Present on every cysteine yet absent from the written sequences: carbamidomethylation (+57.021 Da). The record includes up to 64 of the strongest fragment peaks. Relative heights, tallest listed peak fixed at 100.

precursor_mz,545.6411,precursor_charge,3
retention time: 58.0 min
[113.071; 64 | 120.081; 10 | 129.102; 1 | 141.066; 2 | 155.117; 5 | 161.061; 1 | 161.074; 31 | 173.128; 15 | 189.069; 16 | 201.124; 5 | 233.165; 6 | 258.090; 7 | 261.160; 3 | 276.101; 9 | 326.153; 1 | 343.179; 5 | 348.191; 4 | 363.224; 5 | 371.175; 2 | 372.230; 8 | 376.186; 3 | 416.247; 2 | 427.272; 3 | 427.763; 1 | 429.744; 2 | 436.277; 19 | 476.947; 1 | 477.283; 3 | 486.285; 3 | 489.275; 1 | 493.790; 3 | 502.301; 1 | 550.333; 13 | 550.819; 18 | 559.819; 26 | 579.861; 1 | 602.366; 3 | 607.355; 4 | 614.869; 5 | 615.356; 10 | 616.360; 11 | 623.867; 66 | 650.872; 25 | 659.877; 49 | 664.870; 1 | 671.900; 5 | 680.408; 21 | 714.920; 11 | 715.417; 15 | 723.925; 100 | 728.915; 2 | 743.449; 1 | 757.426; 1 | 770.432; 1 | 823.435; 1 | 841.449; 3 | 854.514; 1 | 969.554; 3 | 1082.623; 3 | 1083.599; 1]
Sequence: GMSIFLDILRRADK
Confidence in the match: 99%
Chemical formula: C72H123N21O20S; Theoretical neutral mass: 1633.8974 Da; Mass error: +2.5 ppm; Intensity explained: 60%; Bond coverage: 7 of 13; Organism: Homo sapiens; Precursor neutral mass: 1633.901 Da; Order taken from the database: G1-M2, I8-R10, R11-K14
What each peak is: y4 489.28; y7²⁺ 436.28; y8²⁺ 493.79; y9²⁺ 550.33; y10²⁺ 623.87; y11²⁺ 680.41; y12²⁺ 723.93; b2 189.07; b3 276.10; y1-H2O 129.10; y7-NH3 854.51; y7-H2O²⁺ 427.27; y7-NH3²⁺ 427.76; y8-NH3 969.55; y9-NH3 1082.62; y10-NH3²⁺ 615.36; y11-NH3²⁺ 671.90; y12-H2O²⁺ 714.92; y12-NH3²⁺ 715.42; b3-H2O 258.09; b4-H2O 371.18; a2 161.07; internal SI-CO 173.13; internal SI 201.12; internal IF-CO 233.17; internal IF 261.16; internal SIF 348.19; internal FLD 376.19; immonium F 120.08

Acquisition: The sample analysed here came from Homo sapiens. The proteins were cleaved with trypsin. The spectra were recorded with HCD fragmentation.